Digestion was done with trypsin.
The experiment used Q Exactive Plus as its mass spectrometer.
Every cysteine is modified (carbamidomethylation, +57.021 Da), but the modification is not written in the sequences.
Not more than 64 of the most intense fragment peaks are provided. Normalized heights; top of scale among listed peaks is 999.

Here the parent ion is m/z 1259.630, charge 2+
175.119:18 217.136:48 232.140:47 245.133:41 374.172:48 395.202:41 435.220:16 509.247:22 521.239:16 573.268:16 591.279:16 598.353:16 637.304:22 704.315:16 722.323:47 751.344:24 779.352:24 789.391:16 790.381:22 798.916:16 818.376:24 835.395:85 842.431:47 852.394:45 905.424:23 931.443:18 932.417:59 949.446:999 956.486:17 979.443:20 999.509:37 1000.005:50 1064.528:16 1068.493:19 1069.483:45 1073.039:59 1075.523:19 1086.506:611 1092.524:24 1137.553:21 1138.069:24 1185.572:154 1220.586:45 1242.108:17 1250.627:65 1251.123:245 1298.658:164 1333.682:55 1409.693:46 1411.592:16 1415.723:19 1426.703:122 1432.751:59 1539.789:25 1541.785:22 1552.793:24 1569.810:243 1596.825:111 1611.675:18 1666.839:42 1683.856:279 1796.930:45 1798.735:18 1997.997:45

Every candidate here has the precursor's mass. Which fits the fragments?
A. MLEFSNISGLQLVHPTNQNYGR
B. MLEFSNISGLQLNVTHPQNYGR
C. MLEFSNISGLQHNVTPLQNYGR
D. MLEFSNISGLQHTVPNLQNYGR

It's A: MLEFSNISGLQLVHPTNQNYGR.

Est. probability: 0.99
Identified fragments: 949.446 [y8], 1086.506 [y9], 1683.856 [y15], 1251.123 [precursor-NH3 2+], 1569.810 [b14], 1298.658 [y11], 1185.572 [y10], 1426.703 [y12], 1596.825 [y14], 835.395 [b7], 1250.627 [precursor-H2O 2+], 1073.039 [y19 2+], 1432.751 [b13], 932.417 [y8-NH3], 1333.682 [b12], 1000.005 [y18 2+ 13C], 374.172 [b3], 217.136 [a2], 842.431 [y15 2+], 722.323 [b6], 232.140 [y2], 1409.693 [y12-NH3], 1220.586 [b11], 1997.997 [y18], 852.394 [y7], 1069.483 [y9-NH3], 1796.930 [y16], 1666.839 [b15], 395.202 [y3], 245.133 [b2], 999.509 [y18 2+], 1539.789 [y13], 1552.793 [b14-NH3], 1092.524 [b10], 818.376 [b7-NH3], 751.344 [y6], 509.247 [y4], 637.304 [y5], 1137.553 [y20 2+], 979.443 [b9], 1068.493 [y9-H2O], 1415.723 [b13-NH3], 1075.523 [b10-NH3], 175.119 [y1], 931.443 [y8-H2O], 798.916 [y14 2+], 521.239 [b4], 1064.528 [y19-NH3 2+], 704.315 [b6-H2O]